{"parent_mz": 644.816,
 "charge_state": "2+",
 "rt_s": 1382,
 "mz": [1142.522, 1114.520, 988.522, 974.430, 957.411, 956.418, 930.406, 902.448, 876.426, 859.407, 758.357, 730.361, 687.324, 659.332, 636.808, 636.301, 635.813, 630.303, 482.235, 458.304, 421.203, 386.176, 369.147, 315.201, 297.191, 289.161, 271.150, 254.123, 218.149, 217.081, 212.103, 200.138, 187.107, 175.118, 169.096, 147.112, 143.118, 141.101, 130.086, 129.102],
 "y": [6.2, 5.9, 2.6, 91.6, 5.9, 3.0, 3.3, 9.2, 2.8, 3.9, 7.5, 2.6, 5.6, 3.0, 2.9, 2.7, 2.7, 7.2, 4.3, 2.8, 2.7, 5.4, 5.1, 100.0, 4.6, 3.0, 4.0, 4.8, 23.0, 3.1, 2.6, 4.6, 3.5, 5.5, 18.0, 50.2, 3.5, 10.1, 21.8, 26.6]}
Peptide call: NRDLMGATDPAK
Confidence: 0.99
Mods: none | Elemental formula: C52H89N17O19S | Calculated monoisotopic mass: 1287.6241 Da | Cleavages seen: 9 of 11 | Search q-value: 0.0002 | Source protein: Nucleoside diphosphate kinase (ndk, A0A0K2GCA5) | Order taken from the database: N1-R2, L4-M5
Ion assignments: [(129.10, "y1-H2O"), (130.09, "y1-NH3"), (141.10, "internal-PA-CO"), (147.11, "y1"), (169.10, "internal-PA"), (200.14, "y2-H2O"), (217.08, "internal-TD"), (218.15, "y2"), (254.12, "b2-NH3"), (271.15, "b2"), (297.19, "y3-H2O"), (315.20, "y3"), (369.15, "b3-NH3"), (386.18, "b3"), (421.20, "b8-H2O 2+"), (482.24, "b4-NH3"), (630.30, "b5"), (635.81, "parent-H2O 2+"), (636.30, "parent-NH3 2+"), (636.81, "parent-NH3 2+ iso1"), (659.33, "y7"), (687.32, "b6"), (730.36, "a7"), (758.36, "b7"), (859.41, "b8"), (956.42, "b9-H2O"), (957.41, "b9-NH3"), (974.43, "b9"), (1114.52, "a11"), (1142.52, "b11")]

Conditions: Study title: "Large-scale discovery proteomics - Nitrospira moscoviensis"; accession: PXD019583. Biological source: Nitrospira moscoviensis. Sample details: run type: fraction series; strain: M-1; genome: NZ_CP011801.1; material: cells; medium: NOB mineral salts medium with nitrite; setting: membrane bioreactor, steady state; extract: soluble protein fraction, high pH reversed-phase fractionated; fraction: high pH fraction 2. Protein cleavage by trypsin. Spectra from Q Exactive.